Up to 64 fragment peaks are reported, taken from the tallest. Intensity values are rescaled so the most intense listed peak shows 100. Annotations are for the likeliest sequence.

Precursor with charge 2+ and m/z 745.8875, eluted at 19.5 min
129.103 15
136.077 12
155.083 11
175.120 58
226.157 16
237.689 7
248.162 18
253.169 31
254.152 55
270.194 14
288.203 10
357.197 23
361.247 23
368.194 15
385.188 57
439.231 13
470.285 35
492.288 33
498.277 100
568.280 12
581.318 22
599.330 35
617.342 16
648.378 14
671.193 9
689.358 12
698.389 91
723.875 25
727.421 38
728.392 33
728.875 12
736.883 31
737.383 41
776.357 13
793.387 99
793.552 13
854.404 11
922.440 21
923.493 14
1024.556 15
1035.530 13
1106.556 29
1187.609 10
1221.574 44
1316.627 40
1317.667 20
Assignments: 175.120 is y1 +R; 568.280 is y4 +TYE; 793.387 is y6 +PQ; 922.440 is y7 +E; 1035.530 is y8 +L; 1106.556 is y9 +A; 1221.574 is y10 +D; 689.358 is y11++ +R; 270.194 is b2 +LR; 698.389 is b6; 923.493 is b8 +PQ; 1024.556 is b9 +T; 1187.609 is b10 +Y; 1316.627 is b11 +E; 776.357 is y6-NH3; 253.169 is b2-NH3; 368.194 is b3-NH3; 439.231 is b4-NH3; 736.883 is precursor-H2O++; 737.383 is precursor-NH3++; 136.077 is Imm-Y
Hits:
1. LRDALEPQTYER, probability 99%
Mods: none
Mass error: +5.3 ppm
Matched intensity: 49%
Backbone bonds with an ion: 10 of 11
Neutral mass: 1489.760 Da
Residues the ladder does not order: P7-Q8

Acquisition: Conditions of this sample: material: cells; genotype: wild type; treatment: electron donor: methanol; dose: 20 mM; medium: sulfate basal medium with cobalt and vitamin B12; time: mid-exponential phase. Protein digestion was performed with trypsin. Which instrument and fragmentation? Orbitrap Exploris 480 and HCD.